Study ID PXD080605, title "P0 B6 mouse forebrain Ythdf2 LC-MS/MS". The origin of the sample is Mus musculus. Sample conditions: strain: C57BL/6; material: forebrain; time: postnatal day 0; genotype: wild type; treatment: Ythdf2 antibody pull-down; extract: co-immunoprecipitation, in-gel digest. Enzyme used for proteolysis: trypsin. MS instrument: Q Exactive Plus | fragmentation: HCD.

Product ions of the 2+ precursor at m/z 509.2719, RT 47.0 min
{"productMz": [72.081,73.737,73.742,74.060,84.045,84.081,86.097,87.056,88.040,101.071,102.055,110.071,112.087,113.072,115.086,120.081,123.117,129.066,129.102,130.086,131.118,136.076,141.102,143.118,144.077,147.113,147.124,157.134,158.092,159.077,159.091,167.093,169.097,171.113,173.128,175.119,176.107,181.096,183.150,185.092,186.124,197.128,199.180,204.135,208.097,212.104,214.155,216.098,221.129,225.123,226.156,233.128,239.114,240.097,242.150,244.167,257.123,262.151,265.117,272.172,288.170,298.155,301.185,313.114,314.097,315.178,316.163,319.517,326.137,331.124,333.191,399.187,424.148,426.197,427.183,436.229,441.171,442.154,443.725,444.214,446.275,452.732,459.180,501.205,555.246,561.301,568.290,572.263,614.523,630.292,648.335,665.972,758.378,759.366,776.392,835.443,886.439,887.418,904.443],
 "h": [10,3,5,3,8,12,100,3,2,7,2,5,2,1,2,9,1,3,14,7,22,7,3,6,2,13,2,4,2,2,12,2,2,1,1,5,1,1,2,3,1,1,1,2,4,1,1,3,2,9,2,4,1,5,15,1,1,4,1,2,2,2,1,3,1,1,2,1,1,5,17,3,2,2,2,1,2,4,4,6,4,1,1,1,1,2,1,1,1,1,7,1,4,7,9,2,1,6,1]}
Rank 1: LQQSDIWK
Match confidence: 0.99
Theoretical neutral mass: 1016.5291 Da | Precursor error: +0.1 ppm | Intensity explained: 61% | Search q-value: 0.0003 | Protein match: Heparan sulfate 2-O-sulfotransferase 1 (Hs2st1, Q8R3H7) | Organism: Mus musculus | Precursor neutral mass: 1016.529 Da
Fragment annotation: 86.097 -> imm. L/I, 333.191 -> y2, 242.150 -> b2, 129.102 -> y1-18, 147.113 -> y1, 84.081 -> imm. K-17, 159.091 -> imm. W, 225.123 -> b2-17, 776.392 -> y6, 84.045 -> imm. Q-17, 101.071 -> imm. Q, 130.086 -> y1-17, 648.335 -> y5, 759.366 -> y6-17, 887.418 -> y7-17, 444.214 -> y7-17^2+, 331.124 -> internal-QSD, 443.725 -> y7-18^2+, 758.378 -> y6-18, 446.275 -> y3, 216.098 -> internal-QS, 313.114 -> internal-QSD-18, 561.301 -> y4, 88.040 -> imm. D, 316.163 -> y2-17, 886.439 -> y7-18, 315.178 -> y2-18, 904.443 -> y7, 214.155 -> a2, 257.123 -> internal-QQ, 452.732 -> y7^2+, 572.263 -> b5, 459.180 -> internal-QQSD